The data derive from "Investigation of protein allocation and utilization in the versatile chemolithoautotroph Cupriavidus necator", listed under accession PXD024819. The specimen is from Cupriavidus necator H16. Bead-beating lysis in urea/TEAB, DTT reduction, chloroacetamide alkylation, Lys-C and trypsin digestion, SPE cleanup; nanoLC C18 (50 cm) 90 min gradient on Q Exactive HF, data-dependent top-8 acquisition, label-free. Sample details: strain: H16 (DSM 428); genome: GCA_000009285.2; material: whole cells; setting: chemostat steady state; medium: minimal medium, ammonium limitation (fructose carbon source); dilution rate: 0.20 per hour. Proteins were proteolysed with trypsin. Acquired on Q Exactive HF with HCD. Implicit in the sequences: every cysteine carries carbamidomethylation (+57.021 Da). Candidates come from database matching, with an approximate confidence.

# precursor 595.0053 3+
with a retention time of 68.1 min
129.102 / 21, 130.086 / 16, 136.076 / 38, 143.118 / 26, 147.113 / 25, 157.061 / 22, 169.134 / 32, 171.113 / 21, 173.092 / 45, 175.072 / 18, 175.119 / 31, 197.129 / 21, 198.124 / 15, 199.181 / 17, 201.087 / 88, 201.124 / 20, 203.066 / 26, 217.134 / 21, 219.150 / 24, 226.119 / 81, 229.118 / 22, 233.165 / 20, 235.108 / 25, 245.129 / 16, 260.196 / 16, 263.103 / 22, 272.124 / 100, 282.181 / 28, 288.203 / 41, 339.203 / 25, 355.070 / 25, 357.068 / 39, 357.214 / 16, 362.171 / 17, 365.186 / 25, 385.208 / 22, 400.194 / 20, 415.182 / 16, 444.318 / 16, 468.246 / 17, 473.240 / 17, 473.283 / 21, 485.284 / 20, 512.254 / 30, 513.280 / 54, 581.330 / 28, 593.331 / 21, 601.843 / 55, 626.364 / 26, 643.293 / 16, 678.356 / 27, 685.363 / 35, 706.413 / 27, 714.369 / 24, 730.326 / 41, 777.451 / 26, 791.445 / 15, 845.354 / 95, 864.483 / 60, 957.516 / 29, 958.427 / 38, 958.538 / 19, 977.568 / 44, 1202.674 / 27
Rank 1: AEALPVPQLSAFDALLK
Posterior probability: 0.99
Mods: none
Molecular formula: C83H135N19O24
Theoretical neutral mass: 1781.9927 Da
Error: +0.7 ppm
Bonds covered: 11 of 16
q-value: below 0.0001
Organism: Cupriavidus necator
Precursor neutral mass: 1781.994 Da
Residues the ladder does not order: A1-E2, P5-V6, P7-Q8, F12-D13, A14-L15
Annotated peaks: y1 (147.113); y2 (260.196); y4 (444.318); y6 (706.413); y7 (777.451); y8 (864.483); y9 (977.568); y11 (1202.674); y11++ (601.843); b2 (201.087); b3 (272.124); b4 (385.208); b6 (581.330); y1-H2O (129.102); y1-NH3 (130.086); y11-NH3++ (593.331); a2 (173.092); a4 (357.214); int. ALP (282.181); int. PQL (339.203)